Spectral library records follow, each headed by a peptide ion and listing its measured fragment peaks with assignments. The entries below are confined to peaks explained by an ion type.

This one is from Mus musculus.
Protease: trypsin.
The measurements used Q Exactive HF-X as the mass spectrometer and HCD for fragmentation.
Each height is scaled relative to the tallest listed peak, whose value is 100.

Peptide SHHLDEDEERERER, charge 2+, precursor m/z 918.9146
175.119 20 = y1+ | 225.100 2 = b2+ |
304.164 4 = y2+ | 362.156 3 = b3+ |
460.266 4 = y3+ | 475.244 2 = b4+ |
590.268 15 = b5+ | 624.285 4 = y9++ |
719.322 3 = b6+ | 738.354 2 = y11++ |
745.404 4 = y5+ | 806.867 4 = y12++ |
831.858 10 = b13++ | 834.335 12 = b7+ |
874.438 3 = y6+ | 909.912 58 = parent-H2O++ |
910.406 100 = parent-NH3++ | 985.487 3 = y7-H2O+ |
986.470 4 = y7-NH3+ | 1003.496 9 = y7+ |
1092.423 4 = b9+ | 1118.508 3 = y8+ |
1229.544 4 = y9-H2O+ | 1247.555 6 = y9+ |
1248.527 4 = b10+ | 1533.674 5 = b12+ |
1662.684 6 = b13+
P(correct): 99%

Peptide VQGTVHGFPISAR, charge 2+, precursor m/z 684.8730
110.072 100 = Imm-H | 120.081 16 = Imm-F |
175.119 24 = y1+ | 200.139 30 = a2+ |
228.134 20 = b2+ | 442.740 31 = y8++ |
543.330 24 = y5+ | 571.311 19 = y11++ |
626.822 22 = y12-NH3++ | 635.339 14 = y12++ |
747.414 47 = y7+ | 884.477 55 = y8+ |
906.456 19 = b9-NH3+ | 1141.610 19 = y11+
P(correct): 99%

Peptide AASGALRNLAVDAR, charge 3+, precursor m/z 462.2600
115.087 40 = a2+ | 143.082 28 = b2+ |
158.092 7 = y1-NH3+ | 175.119 19 = y1+ |
246.156 100 = y2+ | 361.183 5 = y3+ |
371.202 5 = b8++ | 460.251 10 = y4+ |
514.305 7 = y9++ | 531.289 10 = y5+ |
549.825 6 = y10++ | 578.333 23 = y11++ |
613.342 6 = y12-NH3++ | 621.850 71 = y12++ |
657.364 14 = y13++
P(correct): 99%

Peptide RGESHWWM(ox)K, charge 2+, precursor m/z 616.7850
102.055 6 = Imm-E | 110.072 15 = Imm-H |
129.102 100 = y1-H2O+ | 129.113 5 = a1+ |
130.087 12 = y1-NH3+ | 147.113 18 = y1+ |
159.092 19 = Imm-W | 230.149 12 = y2-CH4SO+ |
294.148 21 = y2+ | 377.177 15 = b6++ |
416.230 9 = y3-CH4SO+ | 470.213 11 = b7++ |
480.227 6 = y3+ | 543.732 10 = b8++ |
567.263 22 = b5+ | 584.786 72 = parent-CH4SO++ |
602.309 6 = y4-CH4SO+ | 608.276 6 = parent-NH3++ |
725.346 11 = a6+ | 753.344 19 = b6+ |
826.400 8 = y6-CH4SO+ | 911.426 9 = a7+ |
939.422 10 = b7+
P(correct): 99%

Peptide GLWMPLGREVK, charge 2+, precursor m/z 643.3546
102.055 7 = Imm-E | 104.053 5 = Imm-M |
129.102 41 = y1-H2O+ | 130.087 12 = y1-NH3+ |
143.118 14 = a2+ | 147.113 20 = y1+ |
159.092 82 = Imm-W | 171.113 9 = b2+ |
246.180 6 = y2+ | 357.191 41 = b3+ |
375.223 5 = y3+ | 399.745 14 = y7++ |
465.267 7 = y8++ | 558.310 6 = y9++ |
588.348 7 = y5+ | 701.434 7 = y6+ |
781.449 4 = y7-NH3+ | 798.482 100 = y7+ |
929.521 17 = y8+
P(correct): 90%

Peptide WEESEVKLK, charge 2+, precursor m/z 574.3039
84.045 28 = Imm-E-H2O | 84.081 44 = Imm-K-NH3 |
86.097 58 = Imm-L/I | 102.055 26 = Imm-E |
129.102 100 = y1-H2O+ | 130.086 19 = y1-NH3+ |
147.113 38 = y1+ | 159.092 79 = Imm-W |
260.197 13 = y2+ | 288.134 22 = a2+ |
316.128 22 = b2+ | 388.291 9 = y3+ |
487.360 9 = y4+ | 565.788 30 = parent-NH3++ |
703.436 15 = y6+ | 832.482 33 = y7+ |
961.526 17 = y8+
P(correct): 99%